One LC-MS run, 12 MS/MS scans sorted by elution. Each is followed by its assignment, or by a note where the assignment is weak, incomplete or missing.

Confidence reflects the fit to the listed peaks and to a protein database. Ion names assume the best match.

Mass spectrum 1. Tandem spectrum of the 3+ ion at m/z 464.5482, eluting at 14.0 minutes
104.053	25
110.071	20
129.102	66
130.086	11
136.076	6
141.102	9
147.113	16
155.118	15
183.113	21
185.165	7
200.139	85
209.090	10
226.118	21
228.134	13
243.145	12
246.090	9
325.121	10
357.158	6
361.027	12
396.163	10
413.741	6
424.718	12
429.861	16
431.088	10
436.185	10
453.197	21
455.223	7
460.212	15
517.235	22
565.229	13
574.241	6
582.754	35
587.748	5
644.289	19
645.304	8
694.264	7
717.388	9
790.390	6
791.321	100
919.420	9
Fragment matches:
104.053,immonium M
129.102,y1-H2O+
130.086,y1-NH3+
147.113,y1+
200.139,a2+
228.134,b2+
243.145,internal NK
246.090,internal MN
396.163,y6++
436.185,y3+
460.212,y7++
517.235,y8++
565.229,y4+
574.241,y9-NH3++
582.754,y9++
694.264,y5+
791.321,y6+
919.420,y7+
Match: NLMNKPEEC[Carbamidomethyl]EK - almost certain, 99%
Chemical formula: C56H94N16O21S2; Residues whose order the peaks leave open: N1-L2, C9-E10

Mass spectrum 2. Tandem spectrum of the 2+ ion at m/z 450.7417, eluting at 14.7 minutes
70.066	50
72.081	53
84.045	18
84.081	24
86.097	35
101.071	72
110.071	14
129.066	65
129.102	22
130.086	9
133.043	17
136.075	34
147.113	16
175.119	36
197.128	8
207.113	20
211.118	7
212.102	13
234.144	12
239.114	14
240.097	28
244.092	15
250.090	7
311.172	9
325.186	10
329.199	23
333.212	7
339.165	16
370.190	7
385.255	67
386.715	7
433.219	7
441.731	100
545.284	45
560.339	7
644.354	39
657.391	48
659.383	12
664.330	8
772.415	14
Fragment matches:
70.066,immonium P
72.081,immonium V
84.045,immonium Q-NH3
86.097,immonium L/I
101.071,a1+
133.043,immonium C(cam)
175.119,y1+
239.114,b2-H2O+
240.097,b2-NH3+
339.165,b3-NH3+
385.255,y3+
386.715,y6++
441.731,precursor-H2O++
545.284,y4+
644.354,y5+
772.415,y6+
Match: QQVC[Carbamidomethyl]PIR - almost certain, 99%
Chemical formula: C37H65N13O11S; Residues whose order the peaks leave open: P5-I6

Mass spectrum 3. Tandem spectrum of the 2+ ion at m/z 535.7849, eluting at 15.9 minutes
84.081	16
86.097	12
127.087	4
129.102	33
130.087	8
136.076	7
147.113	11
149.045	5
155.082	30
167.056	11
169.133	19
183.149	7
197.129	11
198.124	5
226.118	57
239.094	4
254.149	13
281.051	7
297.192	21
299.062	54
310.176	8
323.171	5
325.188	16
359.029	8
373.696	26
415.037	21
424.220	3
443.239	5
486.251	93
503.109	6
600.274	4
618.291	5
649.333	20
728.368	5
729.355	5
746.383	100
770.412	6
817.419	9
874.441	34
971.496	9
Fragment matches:
84.081,immonium K-NH3
127.087,internal PG-CO
129.102,y1-H2O+
130.087,y1-NH3+
136.076,immonium Y
147.113,y1+
155.082,internal PG
169.133,a2+
197.129,b2+
198.124,internal PQ-CO
226.118,internal PQ
254.149,b3+
297.192,a4+
310.176,y2+
323.171,internal PPQ
325.188,b4+
373.696,y6++
424.220,y3+
486.251,y9++
600.274,internal PPQNY
649.333,y5+
729.355,y6-NH3+
746.383,y6+
817.419,y7+
874.441,y8+
971.496,y9+
Match: VPGAPPQNYK - almost certain, 99%
Chemical formula: C49H75N13O14; Residues whose order the peaks leave open: P6-Q7

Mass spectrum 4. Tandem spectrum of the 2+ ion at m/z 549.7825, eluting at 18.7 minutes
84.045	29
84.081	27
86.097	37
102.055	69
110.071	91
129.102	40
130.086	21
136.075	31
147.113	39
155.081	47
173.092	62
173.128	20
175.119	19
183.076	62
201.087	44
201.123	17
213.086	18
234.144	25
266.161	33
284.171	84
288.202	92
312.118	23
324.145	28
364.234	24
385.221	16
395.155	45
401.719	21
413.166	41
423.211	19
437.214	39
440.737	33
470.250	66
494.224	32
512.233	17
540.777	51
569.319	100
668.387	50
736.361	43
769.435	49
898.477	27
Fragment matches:
84.045,immonium E-H2O
84.081,immonium K-NH3
102.055,a1+
110.071,immonium H
129.102,y1-H2O+
130.086,y1-NH3+
147.113,y1+
173.092,a2+
173.128,internal TV-CO
183.076,b2-H2O+
201.087,b2+
201.123,internal TV
266.161,y2-H2O+
284.171,y2+
312.118,b3-H2O+
324.145,internal WH
385.221,y6++
413.166,b4-H2O+
423.211,internal VWH
440.737,y7-H2O++
470.250,y3+
512.233,b5-H2O+
540.777,precursor-H2O++
569.319,y4+
668.387,y5+
769.435,y6+
898.477,y7+
Match: EAETVVWHK - almost certain, 99%
Chemical formula: C50H75N13O15; Residues whose order the peaks leave open: E1-A2

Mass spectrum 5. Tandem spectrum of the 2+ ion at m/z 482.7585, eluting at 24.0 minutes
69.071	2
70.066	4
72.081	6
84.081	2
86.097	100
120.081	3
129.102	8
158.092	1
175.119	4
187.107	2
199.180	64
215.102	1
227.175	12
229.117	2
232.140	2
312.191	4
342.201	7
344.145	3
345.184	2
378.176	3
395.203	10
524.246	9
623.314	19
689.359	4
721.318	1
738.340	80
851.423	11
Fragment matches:
72.081,immonium V
86.097,immonium L/I
158.092,y1-NH3+
175.119,y1+
187.107,internal DV-CO
199.180,a2+
215.102,internal DV
227.175,b2+
229.117,internal ID
232.140,y2+
342.201,b3+
344.145,internal DVE
378.176,y3-NH3+
395.203,y3+
524.246,y4+
623.314,y5+
721.318,y6-NH3+
738.340,y6+
851.423,y7+
Match: IIDVEYGR - almost certain, 99%
Chemical formula: C43H69N11O14; Residues whose order the peaks leave open: none

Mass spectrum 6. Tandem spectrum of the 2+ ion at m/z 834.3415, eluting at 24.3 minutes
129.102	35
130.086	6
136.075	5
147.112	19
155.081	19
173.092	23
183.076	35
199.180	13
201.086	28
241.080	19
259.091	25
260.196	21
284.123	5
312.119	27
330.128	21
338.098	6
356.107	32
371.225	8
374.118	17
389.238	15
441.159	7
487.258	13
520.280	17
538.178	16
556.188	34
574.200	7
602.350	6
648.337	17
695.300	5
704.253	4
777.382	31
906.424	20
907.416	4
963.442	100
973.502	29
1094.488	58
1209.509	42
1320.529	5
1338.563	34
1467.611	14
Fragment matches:
129.102,y1-H2O+
130.086,y1-NH3+
147.112,y1+
173.092,a2+
183.076,b2-H2O+
201.086,b2+
241.080,internal EE-H2O
259.091,internal EE
260.196,y2+
312.119,b3-H2O+
330.128,b3+
356.107,internal EED-H2O
371.225,y3-H2O+
374.118,internal EED
389.238,y3+
441.159,b4-H2O+
520.280,y4+
556.188,b5-H2O+
574.200,b5+
648.337,y5+
777.382,y6+
906.424,y7+
963.442,y8+
1094.488,y9+
1209.509,y10+
1320.529,y11-H2O+
1338.563,y11+
1467.611,y12+
Match: EAEEDMGEEQMEIK - almost certain, 99%
Chemical formula: C66H106N16O30S2; Residues whose order the peaks leave open: E1-A2

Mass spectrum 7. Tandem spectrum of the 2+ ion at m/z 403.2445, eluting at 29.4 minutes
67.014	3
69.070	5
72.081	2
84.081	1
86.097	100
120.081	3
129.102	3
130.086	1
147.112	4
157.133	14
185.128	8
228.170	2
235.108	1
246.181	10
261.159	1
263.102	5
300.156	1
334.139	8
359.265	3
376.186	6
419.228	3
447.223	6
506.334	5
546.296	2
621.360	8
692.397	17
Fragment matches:
72.081,immonium V
84.081,immonium K-NH3
86.097,immonium L/I
120.081,immonium F
129.102,y1-H2O+
130.086,y1-NH3+
147.112,y1+
157.133,a2+
185.128,b2+
228.170,y2-H2O+
235.108,internal DF-CO
246.181,y2+
261.159,internal FI
263.102,internal DF
300.156,b3+
334.139,internal ADF
359.265,y3+
376.186,internal DFI
419.228,a4+
447.223,b4+
506.334,y4+
621.360,y5+
692.397,y6+
Match: IADFIVK - almost certain, 99%
Chemical formula: C39H64N8O10; Residues whose order the peaks leave open: none

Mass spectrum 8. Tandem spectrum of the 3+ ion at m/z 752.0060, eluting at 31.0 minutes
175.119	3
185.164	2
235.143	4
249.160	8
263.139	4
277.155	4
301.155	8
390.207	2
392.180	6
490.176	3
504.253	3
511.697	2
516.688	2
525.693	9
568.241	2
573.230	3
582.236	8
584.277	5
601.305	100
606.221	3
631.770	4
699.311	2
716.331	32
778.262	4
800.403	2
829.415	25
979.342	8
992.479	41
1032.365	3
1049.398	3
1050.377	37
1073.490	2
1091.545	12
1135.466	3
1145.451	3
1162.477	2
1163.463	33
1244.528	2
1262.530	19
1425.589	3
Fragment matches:
175.119,y1+
390.207,y3+
516.688,b11-NH3++
573.230,b12-NH3++
584.277,y5-H2O+
699.311,y6-H2O+
1032.365,b11-NH3+
1049.398,b11+
1145.451,b12-NH3+
1162.477,b12+
1244.528,b13-NH3+
Match: KDSC[Carbamidomethyl]NGDSGGALVYLDPDTNR - about even, 60%

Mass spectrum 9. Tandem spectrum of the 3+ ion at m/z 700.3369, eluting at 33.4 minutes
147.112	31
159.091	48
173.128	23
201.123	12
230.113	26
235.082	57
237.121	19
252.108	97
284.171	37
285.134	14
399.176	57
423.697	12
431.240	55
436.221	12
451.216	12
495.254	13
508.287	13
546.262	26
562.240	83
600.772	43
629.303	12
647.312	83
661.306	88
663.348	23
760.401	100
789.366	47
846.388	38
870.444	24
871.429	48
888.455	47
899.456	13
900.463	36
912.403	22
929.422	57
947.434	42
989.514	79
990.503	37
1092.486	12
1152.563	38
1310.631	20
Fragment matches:
147.112,y1+
230.113,internal TQ
235.082,b2-NH3+
252.108,b2+
284.171,y2+
285.134,internal HF
399.176,b3+
423.697,b7++
431.240,y3+
436.221,y7-NH3++
495.254,y8++
546.262,y4+
562.240,b4+
629.303,y5-H2O+
647.312,y5+
661.306,b5+
760.401,y6+
789.366,b6+
846.388,b7+
870.444,y7-H2O+
871.429,y7-NH3+
888.455,y7+
929.422,b8-H2O+
947.434,b8+
1092.486,b9-H2O+
1152.563,y9+
1310.631,y11+
Match: NHFYVQGTYTQLTDFHK - almost certain, 98%
Chemical formula: C97H135N25O28; Residues whose order the peaks leave open: N1-H2

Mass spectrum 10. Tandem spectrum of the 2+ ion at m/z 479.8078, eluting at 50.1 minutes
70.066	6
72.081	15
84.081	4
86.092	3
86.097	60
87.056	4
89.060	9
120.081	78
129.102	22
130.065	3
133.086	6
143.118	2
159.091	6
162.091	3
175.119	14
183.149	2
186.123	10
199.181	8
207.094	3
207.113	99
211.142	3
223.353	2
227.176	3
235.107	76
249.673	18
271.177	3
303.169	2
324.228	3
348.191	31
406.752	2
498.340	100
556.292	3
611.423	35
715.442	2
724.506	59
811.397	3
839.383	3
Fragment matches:
70.066,immonium P
86.097,immonium L/I
120.081,immonium F
175.119,y1+
183.149,internal LP-CO
199.181,internal LL-CO
207.113,a2+
211.142,internal LP
227.176,internal LL
235.107,b2+
249.673,y4++
271.177,y2-NH3+
324.228,internal LLP
348.191,b3+
498.340,y4+
611.423,y5+
724.506,y6+
Match: SFLLPIIR - about even, 50%; alternatively SFLLPLLR - about even, 50%
I/L variants: identical fragment masses.

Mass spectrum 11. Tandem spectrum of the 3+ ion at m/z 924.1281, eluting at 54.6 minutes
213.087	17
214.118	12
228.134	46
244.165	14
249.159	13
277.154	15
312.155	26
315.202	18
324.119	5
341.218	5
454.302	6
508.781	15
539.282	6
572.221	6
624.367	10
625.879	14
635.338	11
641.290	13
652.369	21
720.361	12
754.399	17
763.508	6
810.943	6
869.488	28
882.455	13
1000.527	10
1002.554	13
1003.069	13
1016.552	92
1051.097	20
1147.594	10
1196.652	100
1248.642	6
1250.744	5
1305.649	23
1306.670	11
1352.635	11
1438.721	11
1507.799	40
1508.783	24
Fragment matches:
214.118,b2+
508.781,y9++
1016.552,y9+
1147.594,y10+
1248.642,y11+
1352.635,b12+
Match: NVTDC[Carbamidomethyl]LKPGGYFIGTMPNAFEIVAR - highly likely, 90%
Chemical formula: C124H192N32O36S2; Residues whose order the peaks leave open: N1-V2, T3-F12, I13-G14, P17-R25
Likely co-fragmented peptide: LNLPDVPVMPLGGMVPAK, 2+, precursor 924.51. Ions: b2+ 228.134, y3+ 315.202, b3+ 341.218, b6+ 652.369, y9+ 869.488, y10+ 1000.527, y12+ 1196.652, y15+ 1507.799

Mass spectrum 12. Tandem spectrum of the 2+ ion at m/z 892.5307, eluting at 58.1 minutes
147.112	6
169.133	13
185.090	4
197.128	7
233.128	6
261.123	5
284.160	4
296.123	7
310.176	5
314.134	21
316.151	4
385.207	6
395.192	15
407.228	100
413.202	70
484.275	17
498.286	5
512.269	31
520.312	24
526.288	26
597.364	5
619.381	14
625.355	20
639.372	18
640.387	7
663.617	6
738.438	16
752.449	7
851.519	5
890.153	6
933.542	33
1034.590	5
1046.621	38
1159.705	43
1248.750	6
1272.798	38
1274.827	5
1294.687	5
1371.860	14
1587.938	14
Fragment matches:
147.112,y1+
169.133,a2+
185.090,internal PS
197.128,b2+
233.128,internal PY-CO
261.123,internal PY
284.160,b3+
296.123,internal PSE-H2O
310.176,y2+
314.134,internal PSE
316.151,internal SEV
385.207,a4+
395.192,b4-H2O+
407.228,y3+
413.202,b4+
484.275,a5+
512.269,b5+
520.312,y4+
526.288,internal PSEVI
619.381,y5+
625.355,b6+
639.372,internal PSEVIL
738.438,b7+
851.519,b8+
933.542,y8+
1034.590,b10-H2O+
1046.621,y9+
1159.705,y10+
1272.798,y11+
1371.860,y12+
1587.938,y14+
Match: VPSEVILLNSIVLPYK - almost certain, 99%
Chemical formula: C85H142N18O23; Residues whose order the peaks leave open: V1-P2, N9-I11

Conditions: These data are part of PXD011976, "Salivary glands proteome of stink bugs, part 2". Sample species: Nezara viridula. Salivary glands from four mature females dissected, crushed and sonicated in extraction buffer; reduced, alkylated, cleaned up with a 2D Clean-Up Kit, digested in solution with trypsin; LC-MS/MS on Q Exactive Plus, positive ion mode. Experimental condition: material: salivary glands; sex and stage: mature female; extract: soluble protein extract, trypsin digest. The peptides come from proteins digested with trypsin. The spectra were recorded on Q Exactive Plus.